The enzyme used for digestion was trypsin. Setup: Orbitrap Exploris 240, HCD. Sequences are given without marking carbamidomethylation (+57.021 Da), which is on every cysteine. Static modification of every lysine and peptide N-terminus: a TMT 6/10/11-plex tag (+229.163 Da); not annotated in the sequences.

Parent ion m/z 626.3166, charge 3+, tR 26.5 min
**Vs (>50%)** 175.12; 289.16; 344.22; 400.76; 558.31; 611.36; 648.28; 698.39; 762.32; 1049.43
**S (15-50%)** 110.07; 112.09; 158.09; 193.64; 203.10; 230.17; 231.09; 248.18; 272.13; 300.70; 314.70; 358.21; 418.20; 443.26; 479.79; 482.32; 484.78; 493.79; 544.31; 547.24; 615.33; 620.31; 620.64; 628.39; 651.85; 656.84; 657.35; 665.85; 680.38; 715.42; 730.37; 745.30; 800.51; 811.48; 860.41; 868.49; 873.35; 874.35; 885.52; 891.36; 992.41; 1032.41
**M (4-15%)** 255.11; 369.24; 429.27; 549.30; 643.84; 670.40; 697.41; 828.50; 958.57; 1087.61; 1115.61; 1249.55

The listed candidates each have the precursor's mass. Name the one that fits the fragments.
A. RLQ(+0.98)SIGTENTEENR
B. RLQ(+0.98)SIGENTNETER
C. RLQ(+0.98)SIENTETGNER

Chosen: A (RLQ(+0.98)SIGTENTEENR).

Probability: 0.98
Fragment matches:
175.12,y1
289.16,y2
418.20,y3
547.24,y4
648.28,y5
762.32,y6
891.36,y7
992.41,y8
1049.43,y9
1249.55,y11
193.64,b1²⁺
628.39,b3
314.70,b3²⁺
715.42,b4
358.21,b4²⁺
828.50,b5
885.52,b6
443.26,b6²⁺
493.79,b7²⁺
1115.61,b8
558.31,b8²⁺
615.33,b9²⁺
665.85,b10²⁺
730.37,b11²⁺
158.09,y1-NH3
272.13,y2-NH3
745.30,y6-NH3
873.35,y7-H2O
874.35,y7-NH3
1032.41,y9-NH3
482.32,b2-NH3
611.36,b3-NH3
697.41,b4-H2O
698.39,b4-NH3
811.48,b5-NH3
868.49,b6-NH3
484.78,b7-H2O²⁺
549.30,b8-H2O²⁺
656.84,b10-H2O²⁺
800.51,a5
1087.61,a8
620.31,parent-H2O³⁺
620.64,parent-NH3³⁺
203.10,int(TE-CO)
231.09,int(TE)
112.09,immonium R-NH3
230.17,tag ion
657.35,b10-H2O²⁺ isotope